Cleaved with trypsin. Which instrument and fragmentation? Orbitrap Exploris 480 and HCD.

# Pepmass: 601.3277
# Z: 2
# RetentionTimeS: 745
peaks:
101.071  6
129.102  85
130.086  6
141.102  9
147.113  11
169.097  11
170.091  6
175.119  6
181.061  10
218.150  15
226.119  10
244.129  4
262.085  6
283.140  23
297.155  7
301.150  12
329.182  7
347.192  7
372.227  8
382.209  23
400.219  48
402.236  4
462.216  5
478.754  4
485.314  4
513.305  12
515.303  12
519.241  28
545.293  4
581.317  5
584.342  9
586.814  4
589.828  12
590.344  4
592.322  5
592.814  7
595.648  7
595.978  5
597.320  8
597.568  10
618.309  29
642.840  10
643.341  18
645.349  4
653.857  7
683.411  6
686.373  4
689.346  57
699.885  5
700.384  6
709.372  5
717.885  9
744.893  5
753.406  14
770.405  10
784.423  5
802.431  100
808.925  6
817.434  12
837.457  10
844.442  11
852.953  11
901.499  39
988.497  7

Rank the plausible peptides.
GDKVLAVGDEAK [99%]

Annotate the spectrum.
129.102 y1-H2O+, 130.086 y1-NH3+, 147.113 y1+, 218.150 y2+, 244.129 DK internal, 283.140 b3-H2O+, 301.150 b3+, 329.182 y3-H2O+, 347.192 y3+, 372.227 a4+, 382.209 b4-H2O+, 400.219 b4+, 462.216 y4+, 513.305 b5+, 515.303 y10++, 519.241 y5+, 584.342 b6+, 592.322 precursor-H2O++, 592.814 precursor-NH3++, 618.309 y6+, 683.411 b7+, 689.346 y7+, 784.423 y8-H2O+, 802.431 y8+, 901.499 y9+

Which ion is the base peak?
What appears at m/z 802.431 is y8+, namely the last 8 residues (LAVGDEAK), charge 1+.

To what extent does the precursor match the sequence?
The calculated m/z is 601.3248, so the error is +4.8 ppm.